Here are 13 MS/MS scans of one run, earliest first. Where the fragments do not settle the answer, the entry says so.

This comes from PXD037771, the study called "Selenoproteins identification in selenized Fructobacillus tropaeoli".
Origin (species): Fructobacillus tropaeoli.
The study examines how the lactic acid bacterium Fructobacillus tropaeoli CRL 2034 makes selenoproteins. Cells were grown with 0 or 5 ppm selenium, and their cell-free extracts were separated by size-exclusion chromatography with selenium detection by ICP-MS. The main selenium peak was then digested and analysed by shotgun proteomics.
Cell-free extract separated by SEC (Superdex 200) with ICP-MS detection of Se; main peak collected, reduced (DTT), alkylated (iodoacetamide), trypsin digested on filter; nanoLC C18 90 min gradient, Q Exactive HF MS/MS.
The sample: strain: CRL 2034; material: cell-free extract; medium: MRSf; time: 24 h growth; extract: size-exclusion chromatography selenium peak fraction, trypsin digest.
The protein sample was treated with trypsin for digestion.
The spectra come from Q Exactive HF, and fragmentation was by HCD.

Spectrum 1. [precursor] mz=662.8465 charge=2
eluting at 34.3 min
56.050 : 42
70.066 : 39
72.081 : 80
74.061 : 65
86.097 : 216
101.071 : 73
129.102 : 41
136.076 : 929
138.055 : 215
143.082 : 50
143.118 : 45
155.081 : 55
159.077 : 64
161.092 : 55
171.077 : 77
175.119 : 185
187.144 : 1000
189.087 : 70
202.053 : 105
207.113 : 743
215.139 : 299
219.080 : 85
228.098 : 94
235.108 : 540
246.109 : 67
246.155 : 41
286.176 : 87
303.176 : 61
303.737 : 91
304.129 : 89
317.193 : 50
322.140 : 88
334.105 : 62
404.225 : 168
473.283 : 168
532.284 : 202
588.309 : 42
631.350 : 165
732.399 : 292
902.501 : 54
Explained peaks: 72.081: imm V; 74.061: imm T; 86.097: imm L/I; 101.071: imm Q; 136.076: imm Y; 143.082: int. AA; 159.077: int. AS; 161.092: int. ST-CO; 171.077: int. ST-H2O; 175.119: y1+; 187.144: int. LT-CO; 189.087: int. ST; 207.113: a2+; 215.139: int. LT; 228.098: int. STG-H2O; 235.108: b2+; 246.109: int. STG; 246.155: y2+; 304.129: b3-H2O+; 317.193: y3+; 322.140: b3+; 404.225: y4+; 532.284: y5+; 631.350: y6+; 732.399: y7+; 902.501: y9+
Peptide: YASTGLTVQSAAR - 0.99
Calculated mass: 1323.6783 Da; Cleavage: one end was not made by the enzyme; Stretches of unproven order: Y1-A2, G5-L6

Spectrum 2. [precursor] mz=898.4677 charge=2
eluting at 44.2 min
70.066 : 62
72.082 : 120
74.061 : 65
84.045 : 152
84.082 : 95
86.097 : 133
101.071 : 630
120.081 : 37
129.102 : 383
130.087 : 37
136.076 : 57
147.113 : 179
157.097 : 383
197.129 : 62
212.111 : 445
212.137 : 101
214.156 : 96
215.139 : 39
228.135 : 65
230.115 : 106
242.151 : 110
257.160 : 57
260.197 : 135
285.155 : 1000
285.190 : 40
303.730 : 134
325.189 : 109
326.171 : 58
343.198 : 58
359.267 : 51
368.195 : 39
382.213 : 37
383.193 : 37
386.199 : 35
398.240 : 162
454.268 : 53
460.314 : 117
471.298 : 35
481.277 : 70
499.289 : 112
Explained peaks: 72.082: imm V; 74.061: imm T; 84.045: imm Q-NH3; 84.082: imm K-NH3; 86.097: imm L/I; 101.071: imm Q; 129.102: a2+; 130.087: y1-NH3+; 136.076: imm Y; 147.113: y1+; 157.097: b2+; 197.129: int. LT-H2O; 214.156: int. QL-CO; 215.139: int. LT; 228.135: int. VQ; 230.115: int. TQ; 242.151: int. QL; 257.160: a3+; 260.197: y2+; 285.155: b3+; 325.189: int. QLT-H2O; 343.198: int. QLT; 359.267: y3+; 398.240: b4+; 460.314: y4+; 481.277: b5-H2O+; 499.289: b5+
Peptide: GVQLTQSSAGDYQTVIK picked at isotope +1 - 0.99
Calculated mass: 1793.9159 Da; Stretches of unproven order: G1-V2, Q6-Q13

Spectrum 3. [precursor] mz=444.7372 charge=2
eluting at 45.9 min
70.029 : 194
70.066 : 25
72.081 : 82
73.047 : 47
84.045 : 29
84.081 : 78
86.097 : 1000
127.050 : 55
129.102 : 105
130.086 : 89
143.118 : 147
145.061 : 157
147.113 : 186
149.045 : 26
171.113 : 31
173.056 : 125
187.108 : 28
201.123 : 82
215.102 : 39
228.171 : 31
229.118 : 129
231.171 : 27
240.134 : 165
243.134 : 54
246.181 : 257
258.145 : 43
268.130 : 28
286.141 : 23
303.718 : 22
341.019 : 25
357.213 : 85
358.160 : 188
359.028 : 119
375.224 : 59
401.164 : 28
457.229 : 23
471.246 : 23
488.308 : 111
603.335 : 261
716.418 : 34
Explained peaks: 72.081: imm V; 84.045: imm E-H2O; 84.081: imm K-NH3; 86.097: imm L/I; 129.102: y1-H2O+; 130.086: y1-NH3+; 143.118: int. GL-CO; 145.061: a2+; 147.113: y1+; 171.113: int. GL; 173.056: b2+; 201.123: int. LD-CO; 228.171: y2-H2O+; 229.118: int. LD; 243.134: int. LE; 246.181: y2+; 258.145: a3+; 268.130: b3-H2O+; 286.141: b3+; 357.213: y3-H2O+; 358.160: int. DLE; 375.224: y3+; 401.164: b4+; 457.229: int. DLEV; 471.246: int. LDLE; 488.308: y4+; 603.335: y5+; 716.418: y6+
Peptide: N[Deamidated]GLDLEVK - 0.98
Calculated mass: 887.4600 Da; Species: Fructobacillus tropaeoli; Stretches of unproven order: N1-G2

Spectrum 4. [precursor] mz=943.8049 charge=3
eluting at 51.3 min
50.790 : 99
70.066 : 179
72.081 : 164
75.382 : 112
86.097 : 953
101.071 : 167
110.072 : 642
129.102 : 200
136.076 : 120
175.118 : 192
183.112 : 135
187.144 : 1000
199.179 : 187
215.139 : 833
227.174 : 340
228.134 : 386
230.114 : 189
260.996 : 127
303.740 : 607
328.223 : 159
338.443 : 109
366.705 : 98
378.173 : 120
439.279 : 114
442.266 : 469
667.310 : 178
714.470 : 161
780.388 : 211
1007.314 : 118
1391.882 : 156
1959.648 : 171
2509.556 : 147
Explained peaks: 72.081: imm V; 86.097: imm L/I; 101.071: imm Q; 110.072: imm H; 136.076: imm Y; 175.118: y1+; 187.144: a2+; 199.179: int. LL-CO; 215.139: b2+; 227.174: int. LL; 228.134: int. LN; 230.114: int. QT; 328.223: b3+; 378.173: y3-NH3+; 442.266: b4+; 667.310: y7+; 780.388: y8+
Peptide: TLLNIYHDQTGLEAHDQVIGGGTYGR picked at isotope +1 - 0.60

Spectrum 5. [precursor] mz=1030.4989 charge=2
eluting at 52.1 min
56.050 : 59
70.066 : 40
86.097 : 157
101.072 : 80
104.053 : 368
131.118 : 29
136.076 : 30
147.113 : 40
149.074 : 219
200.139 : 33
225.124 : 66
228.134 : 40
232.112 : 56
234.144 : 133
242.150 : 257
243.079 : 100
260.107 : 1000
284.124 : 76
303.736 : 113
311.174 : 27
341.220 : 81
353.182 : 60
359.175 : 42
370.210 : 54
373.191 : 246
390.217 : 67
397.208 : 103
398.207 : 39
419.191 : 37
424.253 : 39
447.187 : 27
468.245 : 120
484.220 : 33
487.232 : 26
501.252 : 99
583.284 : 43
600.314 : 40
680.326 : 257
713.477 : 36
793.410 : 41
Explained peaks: 70.066: imm P; 86.097: imm L/I; 101.072: imm Q; 104.053: imm M; 136.076: imm Y; 147.113: y1+; 200.139: int. QV-CO; 228.134: int. QV; 232.112: a2+; 234.144: y2+; 242.150: int. QI; 243.079: b2-NH3+; 260.107: b2+; 284.124: int. PDA; 341.220: int. IQV; 370.210: int. QIQ; 373.191: b3+; 397.208: y3+; 447.187: int. PDAY; 468.245: y4+; 484.220: b4-NH3+; 501.252: b4+; 600.314: b5+; 680.326: y6+; 793.410: y7+
Peptide: MQIQVTTEDGYLPDAYSK picked at isotope +1 - 0.90
Calculated mass: 2057.9616 Da; Species: Fructobacillus tropaeoli; Stretches of unproven order: M1-Q2, T6-Y11, P13-D14

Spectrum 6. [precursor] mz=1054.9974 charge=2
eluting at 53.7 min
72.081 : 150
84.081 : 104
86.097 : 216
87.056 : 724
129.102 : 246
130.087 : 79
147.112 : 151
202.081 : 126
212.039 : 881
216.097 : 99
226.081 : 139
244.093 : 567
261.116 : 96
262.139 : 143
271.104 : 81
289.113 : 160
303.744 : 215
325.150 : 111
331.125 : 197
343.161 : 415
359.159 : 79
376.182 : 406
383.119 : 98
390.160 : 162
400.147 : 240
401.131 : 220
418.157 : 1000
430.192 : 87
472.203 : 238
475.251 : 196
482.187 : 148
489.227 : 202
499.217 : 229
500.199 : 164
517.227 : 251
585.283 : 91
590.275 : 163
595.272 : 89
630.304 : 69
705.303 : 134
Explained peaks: 72.081: imm V; 84.081: imm K-NH3; 86.097: imm L/I; 87.056: imm N; 129.102: y1-H2O+; 130.087: y1-NH3+; 147.112: y1+; 202.081: int. SN; 216.097: int. NT; 226.081: int. NE-H2O; 244.093: int. NE; 261.116: a3+; 262.139: y2+; 271.104: b3-H2O+; 289.113: b3+; 325.150: int. NEV-H2O; 331.125: int. SNE; 343.161: int. NEV; 359.159: y3-NH3+; 376.182: y3+; 390.160: a4+; 400.147: b4-H2O+; 401.131: b4-NH3+; 418.157: b4+; 430.192: int. SNEV; 475.251: y4+; 489.227: a5+; 499.217: b5-H2O+; 500.199: b5-NH3+; 517.227: b5+; 590.275: y5+; 630.304: b6+; 705.303: y6+
Peptide: SSNEVLANTNM[Oxidation]LLDDVNDK picked at isotope +1 - 0.98
Calculated mass: 2106.9739 Da; Species: Fructobacillus tropaeoli; Stretches of unproven order: S1-N3, A7-L13

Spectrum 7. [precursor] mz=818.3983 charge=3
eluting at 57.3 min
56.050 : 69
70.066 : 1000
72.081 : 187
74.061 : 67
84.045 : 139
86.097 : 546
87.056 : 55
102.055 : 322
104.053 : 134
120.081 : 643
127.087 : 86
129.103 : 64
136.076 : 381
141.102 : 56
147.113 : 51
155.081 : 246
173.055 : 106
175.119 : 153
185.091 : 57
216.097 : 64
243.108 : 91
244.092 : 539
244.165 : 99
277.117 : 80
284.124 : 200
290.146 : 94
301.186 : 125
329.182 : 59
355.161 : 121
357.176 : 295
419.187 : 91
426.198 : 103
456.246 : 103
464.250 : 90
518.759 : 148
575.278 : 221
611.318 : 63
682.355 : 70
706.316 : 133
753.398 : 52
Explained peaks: 72.081: imm V; 74.061: imm T; 84.045: imm E-H2O; 86.097: imm L/I; 87.056: imm N; 102.055: imm E; 104.053: imm M; 136.076: imm Y; 173.055: b2+; 175.119: y1+; 216.097: a3+; 243.108: int. NQ; 244.092: b3+; 290.146: y2+; 329.182: a4+; 357.176: b4+; 419.187: y3+; 456.246: b5+; 575.278: y5+; 706.316: y6+
Peptide: N[Deamidated]GALVSINQGQTTNYAIMGVEDR picked at isotope +1 - 0.75

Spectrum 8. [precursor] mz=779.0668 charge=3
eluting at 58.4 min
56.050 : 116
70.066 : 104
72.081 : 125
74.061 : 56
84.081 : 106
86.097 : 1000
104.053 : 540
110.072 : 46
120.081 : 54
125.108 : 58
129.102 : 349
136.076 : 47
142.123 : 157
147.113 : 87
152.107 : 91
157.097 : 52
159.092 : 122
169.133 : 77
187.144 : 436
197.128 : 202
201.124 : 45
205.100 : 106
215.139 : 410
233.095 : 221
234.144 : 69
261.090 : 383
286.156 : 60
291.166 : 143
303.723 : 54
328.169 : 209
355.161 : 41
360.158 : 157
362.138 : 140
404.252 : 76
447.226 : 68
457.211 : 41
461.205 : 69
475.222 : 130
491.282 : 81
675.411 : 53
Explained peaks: 70.066: imm P; 72.081: imm V; 74.061: y1++; 84.081: imm K-NH3; 86.097: imm L/I; 104.053: imm M; 129.102: y1-H2O+; 147.113: y1+; 159.092: imm W; 187.144: a2+; 197.128: b2-H2O+; 201.124: int. SI; 205.100: int. TM-CO; 215.139: b2+; 233.095: int. TM; 234.144: y2+; 261.090: int. ME; 286.156: int. VW; 291.166: y3+; 328.169: b3-H2O+; 360.158: int. MEV; 362.138: int. TME; 404.252: y4+; 447.226: a4+; 457.211: b4-H2O+; 461.205: int. TMEV; 475.222: b4+; 491.282: y5+
Peptide: LTMEVWTN[Deamidated]GSIKPSDALSLGSK - 0.90
Calculated mass: 2334.1777 Da; Species: Fructobacillus tropaeoli; Stretches of unproven order: L1-T2, M3-E4, V5-L17

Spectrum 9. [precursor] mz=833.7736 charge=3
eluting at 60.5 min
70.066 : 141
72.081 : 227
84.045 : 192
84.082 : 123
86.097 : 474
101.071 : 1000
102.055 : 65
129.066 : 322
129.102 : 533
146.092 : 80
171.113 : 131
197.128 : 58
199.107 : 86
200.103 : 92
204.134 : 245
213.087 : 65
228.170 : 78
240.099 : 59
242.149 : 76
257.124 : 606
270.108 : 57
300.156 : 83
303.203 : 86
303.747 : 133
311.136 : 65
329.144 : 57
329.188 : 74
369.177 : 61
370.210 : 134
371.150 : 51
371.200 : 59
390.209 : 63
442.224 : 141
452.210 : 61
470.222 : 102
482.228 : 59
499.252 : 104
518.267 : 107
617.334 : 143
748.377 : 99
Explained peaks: 72.081: imm V; 84.045: imm E-H2O; 84.082: imm K-NH3; 86.097: imm L/I; 101.071: a2+; 102.055: imm E; 129.066: b2+; 200.103: int. AQ; 240.099: b3-NH3+; 242.149: int. QL; 257.124: b3+; 300.156: int. IAD; 311.136: int. EQA-H2O; 329.144: int. EQA; 370.210: b4+; 390.209: y3+; 482.228: b5-NH3+; 499.252: b5+; 518.267: y4+; 617.334: y5+; 748.377: y6+
Peptide: GAQLEQAIADLKDGQVLMVQNTR picked at isotope +1 - 0.90
Calculated mass: 2497.2959 Da; Species: Fructobacillus tropaeoli; Stretches of unproven order: G1-A2, Q6-L17, N21-R23

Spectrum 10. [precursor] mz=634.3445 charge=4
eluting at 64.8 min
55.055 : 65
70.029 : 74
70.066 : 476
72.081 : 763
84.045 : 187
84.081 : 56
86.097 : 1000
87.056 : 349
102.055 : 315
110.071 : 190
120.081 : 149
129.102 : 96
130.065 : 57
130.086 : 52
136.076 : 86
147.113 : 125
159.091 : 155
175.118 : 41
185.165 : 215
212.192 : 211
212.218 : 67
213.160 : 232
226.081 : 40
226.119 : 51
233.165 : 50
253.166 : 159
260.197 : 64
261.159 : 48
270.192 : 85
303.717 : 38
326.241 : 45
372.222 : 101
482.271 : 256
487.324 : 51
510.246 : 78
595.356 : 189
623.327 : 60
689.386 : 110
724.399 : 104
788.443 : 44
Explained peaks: 70.066: imm P; 72.081: imm V; 84.045: imm E-H2O; 84.081: imm K-NH3; 86.097: imm L/I; 87.056: imm N; 102.055: imm E; 110.071: imm H; 120.081: imm F; 129.102: y1-H2O+; 130.086: y1-NH3+; 147.113: y1+; 159.091: imm W; 175.118: b3-H2O++; 226.119: int. PGA; 253.166: b2-NH3+; 260.197: y2+; 270.192: b2+; 482.271: b4+; 487.324: y4+; 510.246: int. PGAFH; 595.356: b5+; 623.327: int. PGAFHL; 689.386: y6+; 724.399: b6+; 788.443: y7+
Peptide: IRPDLENPGAFHLWVVSDNLLK picked at isotope +1 - 0.90
Calculated mass: 2532.3489 Da; Species: Fructobacillus tropaeoli; Stretches of unproven order: I1-R2, P3-D4, N7-V15, S17-D18, N19-L20

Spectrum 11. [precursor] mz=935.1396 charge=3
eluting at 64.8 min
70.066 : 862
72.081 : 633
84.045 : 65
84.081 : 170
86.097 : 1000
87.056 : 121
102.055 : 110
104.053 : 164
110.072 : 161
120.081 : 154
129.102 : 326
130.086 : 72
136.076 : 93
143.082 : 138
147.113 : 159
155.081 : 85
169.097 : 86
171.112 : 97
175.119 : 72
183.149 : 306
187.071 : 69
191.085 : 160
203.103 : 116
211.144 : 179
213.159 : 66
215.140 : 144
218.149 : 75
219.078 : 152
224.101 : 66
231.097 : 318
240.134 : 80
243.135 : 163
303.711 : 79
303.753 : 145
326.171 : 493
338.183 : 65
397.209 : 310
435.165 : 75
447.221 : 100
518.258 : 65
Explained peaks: 70.066: imm P; 72.081: imm V; 84.045: imm E-H2O; 84.081: imm K-NH3; 86.097: imm L/I; 102.055: imm E; 104.053: imm M; 129.102: y1-H2O+; 130.086: y1-NH3+; 147.113: y1+; 218.149: y2+
Peptide: MAETTPVTMTIDQEQGRLDAVLGQAK - 0.15; or ELMAEAGDKLVLPIDAVAADNFANDAK picked at isotope +2 - 0.10
Different peptides fit this precursor.

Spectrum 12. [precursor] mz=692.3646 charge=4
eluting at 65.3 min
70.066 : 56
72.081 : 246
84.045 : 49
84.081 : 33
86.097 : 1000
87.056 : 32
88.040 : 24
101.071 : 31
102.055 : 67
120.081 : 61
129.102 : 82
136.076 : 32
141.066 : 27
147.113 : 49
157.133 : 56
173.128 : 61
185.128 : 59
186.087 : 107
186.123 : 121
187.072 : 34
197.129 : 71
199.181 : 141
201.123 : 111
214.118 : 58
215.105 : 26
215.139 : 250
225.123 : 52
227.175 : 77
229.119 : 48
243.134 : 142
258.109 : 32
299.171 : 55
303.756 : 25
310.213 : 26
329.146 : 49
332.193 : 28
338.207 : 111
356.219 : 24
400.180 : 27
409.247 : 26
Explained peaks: 72.081: imm V; 84.045: imm E-H2O; 84.081: imm K-NH3; 86.097: imm L/I; 87.056: imm N; 88.040: imm D; 101.071: imm Q; 102.055: a1+; 129.102: y1-H2O+; 147.113: y1+; 157.133: int. LA-CO; 185.128: int. LA; 186.087: int. AN; 186.123: int. NV-CO; 187.072: int. GE; 199.181: int. LL-CO; 201.123: int. DL-CO; 214.118: int. NV; 215.105: int. VD; 215.139: a2+; 225.123: b2-H2O+; 227.175: int. LL; 229.119: int. DL; 243.134: b2+; 258.109: int. QE; 299.171: int. LAN; 329.146: int. NVD; 332.193: y3+; 338.207: b3-H2O+; 356.219: b3+; 400.180: int. ANVD; 409.247: b4-H2O+
Peptide: ELLANVDLAGEADALKHELQEATGQK picked at isotope +3 - 0.50

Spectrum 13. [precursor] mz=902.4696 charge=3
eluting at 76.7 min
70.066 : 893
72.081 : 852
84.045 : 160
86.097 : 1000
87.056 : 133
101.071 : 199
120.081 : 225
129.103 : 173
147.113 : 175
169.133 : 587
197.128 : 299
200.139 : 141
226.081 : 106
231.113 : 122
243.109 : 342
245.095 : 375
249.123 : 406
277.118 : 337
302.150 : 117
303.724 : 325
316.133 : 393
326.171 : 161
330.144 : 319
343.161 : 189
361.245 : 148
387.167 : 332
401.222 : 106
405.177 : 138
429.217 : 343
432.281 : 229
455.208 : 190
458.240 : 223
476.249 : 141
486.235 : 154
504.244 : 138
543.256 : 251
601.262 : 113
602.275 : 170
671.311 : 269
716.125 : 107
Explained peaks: 70.066: imm P; 72.081: imm V; 84.045: imm E-H2O; 86.097: imm L/I; 87.056: imm N; 101.071: imm Q; 120.081: imm F; 129.103: y1-H2O+; 147.113: y1+; 169.133: int. VP-CO; 197.128: int. VP; 243.109: int. NQ; 245.095: int. PM[Oxidation]; 249.123: a2+; 277.118: b2+; 316.133: int. PM[Oxidation]A; 326.171: int. PVE; 330.144: b3-H2O+; 343.161: int. AGVD; 361.245: y3+; 387.167: b4-H2O+; 405.177: b4+; 429.217: int. ALPM[Oxidation]; 432.281: y4+; 476.249: a5+; 486.235: b5-H2O+; 504.244: b5+; 543.256: int. PM[Oxidation]ALN; 601.262: b6-H2O+
Peptide: EFAGVDALPM[Oxidation]ALNQVPVEEFVATIK picked at isotope +1 - 0.90
Calculated mass: 2703.3830 Da; Stretches of unproven order: E1-F2, A3-G4, D6-V21, T23-I24